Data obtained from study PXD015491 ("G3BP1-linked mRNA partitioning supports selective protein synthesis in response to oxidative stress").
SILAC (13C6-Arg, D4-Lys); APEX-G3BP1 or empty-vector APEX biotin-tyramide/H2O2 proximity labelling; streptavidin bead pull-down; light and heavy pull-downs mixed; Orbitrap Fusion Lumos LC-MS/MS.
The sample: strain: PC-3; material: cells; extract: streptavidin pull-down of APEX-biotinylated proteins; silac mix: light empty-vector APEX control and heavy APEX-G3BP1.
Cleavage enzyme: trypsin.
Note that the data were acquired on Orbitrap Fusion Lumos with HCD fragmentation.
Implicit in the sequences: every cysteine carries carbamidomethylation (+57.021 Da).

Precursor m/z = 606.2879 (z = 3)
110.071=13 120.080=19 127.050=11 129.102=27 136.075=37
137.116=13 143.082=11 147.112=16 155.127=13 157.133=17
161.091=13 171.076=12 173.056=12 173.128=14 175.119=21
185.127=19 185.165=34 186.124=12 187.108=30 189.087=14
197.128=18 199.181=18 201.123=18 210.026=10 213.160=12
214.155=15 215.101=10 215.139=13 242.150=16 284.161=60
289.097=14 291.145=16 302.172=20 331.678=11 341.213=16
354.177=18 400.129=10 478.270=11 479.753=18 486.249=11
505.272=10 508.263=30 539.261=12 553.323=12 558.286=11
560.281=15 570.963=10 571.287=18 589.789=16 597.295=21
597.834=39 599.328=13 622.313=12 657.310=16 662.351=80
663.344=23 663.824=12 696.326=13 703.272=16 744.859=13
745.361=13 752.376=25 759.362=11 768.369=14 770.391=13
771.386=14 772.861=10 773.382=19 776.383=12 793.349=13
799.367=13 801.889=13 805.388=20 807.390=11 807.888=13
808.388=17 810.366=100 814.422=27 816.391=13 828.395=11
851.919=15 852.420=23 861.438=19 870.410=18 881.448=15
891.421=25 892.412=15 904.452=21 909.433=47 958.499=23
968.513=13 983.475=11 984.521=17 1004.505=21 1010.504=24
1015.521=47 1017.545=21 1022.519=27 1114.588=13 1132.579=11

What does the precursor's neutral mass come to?
Subtract 1.00728 from the m/z and multiply the result by 3: 1815.842 Da.

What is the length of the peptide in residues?
16 amino acid residues.

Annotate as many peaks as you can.
y1 +K(+8) = 155.127, y3 +HW = 478.270, y5 +PS = 662.351, y5²⁺ = 331.678, y7 +AQ = 861.438, y8 +P = 958.499, y8²⁺ = 479.753, y9 +G = 1015.521, y9²⁺ = 508.263, y10 +V = 1114.588, b2 +GD = 173.056, b6 = 703.272, y1-H2O = 137.116, y6-NH3 = 773.382, imm H = 110.071

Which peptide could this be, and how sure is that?
GDECQLVGPAQPSHWK(+8)
Estimated confidence: very strong, 99%